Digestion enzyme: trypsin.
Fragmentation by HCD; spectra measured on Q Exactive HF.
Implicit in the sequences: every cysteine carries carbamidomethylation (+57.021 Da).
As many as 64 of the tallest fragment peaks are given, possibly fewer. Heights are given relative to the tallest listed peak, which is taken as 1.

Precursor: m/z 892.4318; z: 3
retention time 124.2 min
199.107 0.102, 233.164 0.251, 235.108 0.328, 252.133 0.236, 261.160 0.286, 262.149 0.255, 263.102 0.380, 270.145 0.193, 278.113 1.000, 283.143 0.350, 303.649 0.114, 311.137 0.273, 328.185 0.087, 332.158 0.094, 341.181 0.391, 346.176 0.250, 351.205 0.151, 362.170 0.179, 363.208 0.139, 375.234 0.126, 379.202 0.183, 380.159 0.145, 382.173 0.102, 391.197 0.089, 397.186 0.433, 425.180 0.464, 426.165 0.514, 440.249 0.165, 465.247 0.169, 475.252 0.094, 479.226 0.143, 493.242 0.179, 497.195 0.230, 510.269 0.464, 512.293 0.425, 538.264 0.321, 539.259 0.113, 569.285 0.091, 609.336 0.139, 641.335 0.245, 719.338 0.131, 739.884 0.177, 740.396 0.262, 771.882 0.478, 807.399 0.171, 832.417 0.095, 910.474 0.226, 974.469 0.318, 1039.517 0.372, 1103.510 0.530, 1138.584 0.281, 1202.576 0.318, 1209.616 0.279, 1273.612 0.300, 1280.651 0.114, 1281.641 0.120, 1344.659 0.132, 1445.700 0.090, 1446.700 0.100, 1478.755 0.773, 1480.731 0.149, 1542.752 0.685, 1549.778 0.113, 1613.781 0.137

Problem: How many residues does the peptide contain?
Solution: It contains 24 residues.

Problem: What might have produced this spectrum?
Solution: GGYFLVDFYAPTAAVESM[Oxidation]VEHLSR [99%]

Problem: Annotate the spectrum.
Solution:
| m/z | ion |
|---|---|
| 262.149 | y2 +SR |
| 375.234 | y3 +L |
| 512.293 | y4 +H |
| 641.335 | y5 +E |
| 740.396 | y6 +V |
| 974.469 | y8 +SM[Oxidation] |
| 1103.510 | y9 +E |
| 1202.576 | y10 +V |
| 1273.612 | y11 +A |
| 1344.659 | y12 +A |
| 1445.700 | y13 +T |
| 1542.752 | y14 +P |
| 771.882 | y14^2 |
| 1613.781 | y15 +A |
| 807.399 | y15^2 |
| 278.113 | b3 +GGY |
| 425.180 | b4 +F |
| 538.264 | b5 +L |
| 910.474 | y8-CH4SO |
| 479.226 | y8-NH3^2 |
| 1039.517 | y9-CH4SO |
| 1138.584 | y10-CH4SO |
| 1209.616 | y11-CH4SO |
| 1280.651 | y12-CH4SO |
| 1478.755 | y14-CH4SO |
| 739.884 | y14-CH4SO^2 |
| 397.186 | a4 |
| 510.269 | a5 |
| 252.133 | internal-APT-H2O |
| 270.145 | internal-APT |
| 328.185 | internal-LVD |
| 332.158 | internal-YAP |
| 341.181 | internal-APTA |
| 362.170 | internal-VDF |
| 382.173 | internal-FYA |
| 426.165 | internal-DFY |
| 440.249 | internal-PTAAV |
| 475.252 | internal-FLVD |
| 1446.700 | y13 iso1 |

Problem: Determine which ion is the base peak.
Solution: The peak at m/z 278.113 is the ion b3, which here means the first 3 residues (GGY), charge 1+.

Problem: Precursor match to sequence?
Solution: The mass error is -0.1 ppm, as the calculated m/z is 892.4319.

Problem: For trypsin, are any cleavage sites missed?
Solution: None were missed.